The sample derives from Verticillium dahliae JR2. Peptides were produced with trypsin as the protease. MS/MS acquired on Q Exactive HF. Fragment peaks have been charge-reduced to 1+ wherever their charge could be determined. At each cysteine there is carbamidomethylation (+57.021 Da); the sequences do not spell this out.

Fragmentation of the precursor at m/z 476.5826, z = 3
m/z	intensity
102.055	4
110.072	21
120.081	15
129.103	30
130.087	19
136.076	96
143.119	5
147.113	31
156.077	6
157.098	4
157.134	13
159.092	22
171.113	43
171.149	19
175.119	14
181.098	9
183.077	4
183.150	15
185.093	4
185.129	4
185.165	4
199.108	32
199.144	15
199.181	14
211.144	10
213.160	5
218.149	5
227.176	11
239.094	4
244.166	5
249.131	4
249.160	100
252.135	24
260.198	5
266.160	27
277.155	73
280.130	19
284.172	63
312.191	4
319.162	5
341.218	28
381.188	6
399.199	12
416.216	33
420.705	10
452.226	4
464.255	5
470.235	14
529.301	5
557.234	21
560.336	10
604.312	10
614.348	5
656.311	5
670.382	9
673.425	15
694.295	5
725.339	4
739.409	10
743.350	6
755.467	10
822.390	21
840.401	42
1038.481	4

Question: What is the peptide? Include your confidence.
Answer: IYIPTPSWAN[Deamidated]HK
Estimated confidence: high

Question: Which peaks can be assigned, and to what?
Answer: 110.072 -> immonium H | 129.103 -> y1-H2O | 130.087 -> y1-NH3 | 136.076 -> immonium Y | 147.113 -> y1 | 157.098 -> PS-CO internal | 159.092 -> immonium W | 171.113 -> PT-CO internal | 181.098 -> PT-H2O internal | 183.150 -> IP-CO internal | 185.093 -> PS internal | 199.108 -> PT internal | 211.144 -> IP internal | 249.160 -> a2 | 266.160 -> y2-H2O | 277.155 -> b2 | 284.172 -> y2 | 312.191 -> IPT internal | 381.188 -> y3-H2O | 399.199 -> y3 | 420.705 -> y7++ | 452.226 -> y4-H2O | 470.235 -> y4 | 557.234 -> PSWAN[Deamidated] internal | 656.311 -> y5 | 694.295 -> PSWAN[Deamidated]H internal | 725.339 -> y6-H2O | 743.350 -> y6 | 822.390 -> y7-H2O | 840.401 -> y7

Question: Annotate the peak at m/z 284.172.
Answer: The ion y2 accounts for m/z 284.172: the last 2 residues (HK), charge 1+.

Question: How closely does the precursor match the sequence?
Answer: m/z calculated: 476.5821. Resulting error: +1.0 ppm.

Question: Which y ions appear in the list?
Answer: y1, y2, y3, y4, y5, y6 and y7.